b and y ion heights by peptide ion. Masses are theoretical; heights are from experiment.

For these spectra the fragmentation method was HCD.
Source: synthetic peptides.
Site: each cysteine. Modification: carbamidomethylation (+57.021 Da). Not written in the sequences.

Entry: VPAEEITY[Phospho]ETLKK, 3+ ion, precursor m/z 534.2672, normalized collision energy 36
[147.11, 34] "y(1)", [197.13, 19] "b(2)", [245.17, 4] "y(4)++", [268.17, 3] "b(3)", [275.21, 42] "y(2)", [388.29, 22] "y(3)", [397.21, 9] "b(4)", [431.21, 9] "y(6)++"
[481.73, 42] "y(7)++", [489.34, 40] "y(4)", [526.25, 17] "b(5)", [538.28, 17] "y(8)++", [602.80, 7] "y(9)++", [618.38, 30] "y(5)", [639.33, 8] "b(6)", [667.32, 11] "y(10)++"
[702.84, 22] "y(11)++", [751.36, 19] "y(12)++", [861.41, 63] "y(6)", [962.46, 100] "y(7)", [1075.54, 34] "y(8)", [1204.59, 16] "y(9)", [1333.63, 4] "y(10)", [1404.67, 4] "y(11)"

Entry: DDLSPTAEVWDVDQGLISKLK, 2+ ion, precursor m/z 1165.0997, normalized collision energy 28
[147.11, 3] "y(1)", [231.06, 1] "b(2)", [260.20, 6] "y(2)", [344.15, 12] "b(3)", [388.29, 4] "y(3)", [431.18, 14] "b(4)", [475.32, 16] "y(4)", [528.23, 1] "b(5)"
[588.41, 9] "y(5)", [629.28, 5] "b(6)", [700.31, 8] "b(7)", [758.51, 7] "y(7)", [829.36, 14] "b(8)", [850.96, 5] "y(15)++", [886.57, 21] "y(8)", [928.43, 19] "b(9)"
[950.01, 100] "y(17)++", [993.53, 29] "y(18)++", [1001.60, 18] "y(9)", [1050.07, 19] "y(19)++", [1092.05, 2] "b(20)++", [1100.67, 14] "y(10)", [1107.59, 9] "y(20)++", [1114.51, 6] "b(10)"
[1215.69, 23] "y(11)", [1229.53, 3] "b(11)", [1328.60, 1] "b(12)", [1401.77, 33] "y(12)", [1443.63, 3] "b(13)", [1500.84, 13] "y(13)", [1629.88, 7] "y(14)", [1899.02, 3] "y(17)"

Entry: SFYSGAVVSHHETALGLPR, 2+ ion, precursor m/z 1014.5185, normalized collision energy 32
[175.12, 15] "y(1)", [235.11, 24] "b(2)", [272.17, 32] "y(2)", [398.17, 12] "b(3)", [442.28, 21] "y(4)", [497.28, 9] "y(9)++", [555.36, 12] "y(5)", [609.32, 18] "y(11)++"
[613.26, 24] "b(6)", [626.40, 9] "y(6)", [658.86, 21] "y(12)++", [708.39, 12] "y(13)++", [712.33, 12] "b(7)", [727.45, 32] "y(7)", [743.91, 12] "y(14)++", [772.42, 21] "y(15)++"
[811.40, 12] "b(8)", [815.94, 21] "y(16)++", [856.49, 32] "y(8)", [897.47, 18] "y(17)++", [993.55, 71] "y(9)", [1130.61, 53] "y(10)", [1172.55, 9] "b(11)", [1217.64, 100] "y(11)"
[1316.71, 59] "y(12)", [1402.64, 9] "b(13)", [1415.78, 24] "y(13)", [1543.83, 15] "y(15)", [1630.87, 15] "y(16)"

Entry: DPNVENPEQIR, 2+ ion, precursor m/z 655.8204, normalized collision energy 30
[175.12, 7] "y(1)", [213.09, 13] "b(2)", [288.20, 5] "y(2)", [321.68, 2] "y(5)++", [327.13, 36] "b(3)", [416.26, 5] "y(3)", [426.20, 23] "b(4)", [545.30, 3] "y(4)"
[555.24, 11] "b(5)", [598.31, 9] "y(10)++", [642.36, 57] "y(5)", [669.28, 5] "b(6)", [756.40, 47] "y(6)", [885.44, 100] "y(7)", [984.51, 29] "y(8)", [1098.55, 16] "y(9)"

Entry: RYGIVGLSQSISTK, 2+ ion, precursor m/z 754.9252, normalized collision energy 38
[147.11, 74] "y(1)", [248.16, 70] "y(2)", [320.17, 5] "b(2)", [335.19, 100] "y(3)", [377.19, 6] "b(3)", [380.23, 14] "b(7)++", [423.75, 16] "b(8)++", [448.28, 14] "y(4)"
[490.28, 20] "b(4)", [531.29, 14] "b(10)++", [535.31, 13] "y(5)", [589.35, 42] "b(5)", [646.37, 72] "b(6)", [750.40, 8] "y(7)", [759.45, 90] "b(7)", [846.48, 48] "b(8)"
[863.48, 7] "y(8)", [974.54, 42] "b(9)", [1019.57, 4] "y(10)", [1061.57, 80] "b(10)", [1174.66, 22] "b(11)", [1261.69, 19] "b(12)", [1362.74, 6] "b(13)"

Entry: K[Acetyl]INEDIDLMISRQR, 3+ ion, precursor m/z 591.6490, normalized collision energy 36
[175.12, 12] "y(1)", [284.20, 12] "b(2)", [303.18, 5] "y(2)", [395.72, 4] "y(6)++", [398.24, 3] "b(3)", [452.26, 83] "y(7)++", [509.78, 8] "y(8)++", [546.31, 4] "y(4)"
[566.32, 44] "y(9)++", [623.83, 19] "y(10)++", [659.39, 4] "y(5)", [688.35, 16] "y(11)++", [745.38, 100] "y(12)++", [790.44, 3] "y(6)", [801.92, 29] "y(13)++", [903.52, 4] "y(7)"
[1018.55, 4] "y(8)"

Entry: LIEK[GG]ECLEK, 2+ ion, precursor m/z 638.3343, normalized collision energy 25
[147.11, 10] "y(1)", [227.18, 31] "b(2)", [276.16, 8] "y(2)", [356.22, 7] "b(3)", [389.24, 4] "y(3)", [460.73, 2] "y(6)++", [525.25, 39] "y(7)++", [549.27, 11] "y(4)"
[581.79, 33] "y(8)++", [598.36, 7] "b(4)", [678.31, 20] "y(5)", [727.40, 5] "b(5)", [887.43, 3] "b(6)", [920.45, 29] "y(6)", [1000.51, 6] "b(7)", [1049.49, 100] "y(7)"
[1129.56, 10] "b(8)", [1162.58, 7] "y(8)"

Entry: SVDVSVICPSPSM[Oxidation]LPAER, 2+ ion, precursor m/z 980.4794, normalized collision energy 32
[175.12, 9] "y(1)", [187.11, 36] "b(2)", [302.13, 66] "b(3)", [304.16, 2] "y(2)", [401.20, 25] "b(4)", [472.25, 29] "y(4)", [488.24, 16] "b(5)", [550.77, 9] "y(10)++"
[585.34, 7] "y(5)", [587.30, 7] "b(6)", [630.79, 9] "y(11)++", [700.39, 2] "b(7)", [732.37, 3] "y(6)", [916.46, 19] "y(8)", [1003.49, 7] "y(9)", [1100.54, 100] "y(10)"
[1260.57, 64] "y(11)", [1373.66, 36] "y(12)", [1375.62, 4] "b(13)", [1472.72, 7] "y(13)", [1559.76, 10] "y(14)"

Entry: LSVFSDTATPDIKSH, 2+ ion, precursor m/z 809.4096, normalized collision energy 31
[156.08, 100] "y(1)", [201.12, 35] "b(2)", [243.11, 30] "y(2)", [300.19, 15] "b(3)", [371.20, 28] "y(3)", [447.26, 11] "b(4)", [484.29, 24] "y(4)", [649.32, 8] "b(6)"
[659.82, 21] "y(12)++", [696.37, 97] "y(6)", [709.35, 7] "y(13)++", [752.87, 9] "y(14)++", [797.42, 44] "y(7)", [868.45, 30] "y(8)", [922.45, 7] "b(9)", [969.50, 22] "y(9)"
[1084.53, 30] "y(10)", [1171.56, 59] "y(11)", [1318.63, 34] "y(12)"

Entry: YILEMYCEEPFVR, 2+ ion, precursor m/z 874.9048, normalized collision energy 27
[175.12, 17] "y(1)", [274.19, 4] "y(2)", [277.15, 89] "b(2)", [390.24, 26] "b(3)", [421.26, 3] "y(3)", [468.72, 3] "y(7)++", [518.31, 57] "y(4)", [519.28, 30] "b(4)"
[550.25, 7] "y(8)++", [615.77, 9] "y(9)++", [647.35, 25] "y(5)", [650.32, 9] "b(5)", [736.83, 11] "y(11)++", [776.39, 25] "y(6)", [793.37, 2] "y(12)++", [813.39, 4] "b(6)"
[936.42, 75] "y(7)", [973.42, 2] "b(7)", [1099.49, 100] "y(8)", [1102.46, 3] "b(8)", [1230.53, 82] "y(9)", [1359.57, 66] "y(10)", [1472.65, 65] "y(11)"

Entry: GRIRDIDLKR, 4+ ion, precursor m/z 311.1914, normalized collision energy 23
[175.12, 6] "y(1)", [208.65, 75] "y(3)++", [299.67, 12] "b(5)++", [303.21, 20] "y(2)", [356.22, 2] "b(6)++", [413.73, 100] "b(7)++"

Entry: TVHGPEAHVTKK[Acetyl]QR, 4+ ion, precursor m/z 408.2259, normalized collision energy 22
[201.12, 8] "b(2)", [313.52, 3] "y(7)+++", [337.20, 15] "y(8)+++", [338.18, 5] "b(3)", [351.72, 2] "y(5)++", [395.20, 2] "b(4)", [401.25, 9] "y(6)++", [412.57, 4] "y(10)+++"
[415.20, 2] "b(8)++", [431.57, 28] "y(11)+++", [443.24, 9] "b(12)+++", [469.78, 5] "y(7)++", [473.28, 2] "y(3)", [477.26, 100] "y(12)+++", [505.30, 4] "y(8)++", [510.28, 2] "y(13)+++"
[569.82, 2] "y(9)++", [601.38, 2] "y(4)", [618.35, 2] "y(10)++", [621.30, 4] "b(6)", [646.86, 4] "y(11)++", [692.34, 1] "b(7)", [702.43, 2] "y(5)"

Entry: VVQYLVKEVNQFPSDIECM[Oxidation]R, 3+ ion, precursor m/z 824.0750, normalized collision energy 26
[175.12, 5] "y(1)", [199.14, 10] "b(2)", [327.20, 16] "b(3)", [482.18, 4] "y(3)", [490.27, 5] "b(4)", [512.22, 49] "y(8)++", [585.75, 13] "y(9)++", [586.84, 4] "b(10)++"
[603.35, 10] "b(5)", [611.23, 7] "y(4)", [650.87, 20] "b(11)++", [702.42, 9] "b(6)", [724.40, 6] "b(12)++", [839.34, 5] "y(6)", [884.90, 6] "y(14)++", [926.37, 10] "y(7)"
[934.44, 7] "y(15)++", [990.98, 6] "y(16)++", [1023.42, 100] "y(8)", [1058.62, 10] "b(9)", [1072.51, 14] "y(17)++", [1136.54, 7] "y(18)++", [1170.49, 11] "y(9)", [1172.67, 6] "b(10)"
[1300.73, 6] "b(11)", [1447.79, 6] "b(12)"

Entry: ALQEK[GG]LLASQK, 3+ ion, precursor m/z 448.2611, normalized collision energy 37
[147.11, 40] "y(1)", [185.13, 41] "b(2)", [275.17, 20] "y(2)", [313.19, 19] "b(3)", [362.20, 67] "y(3)", [433.24, 100] "y(4)", [442.23, 7] "b(4)", [546.32, 76] "y(5)"
[659.41, 31] "y(6)", [684.37, 6] "b(5)", [797.45, 5] "b(6)", [901.55, 5] "y(7)"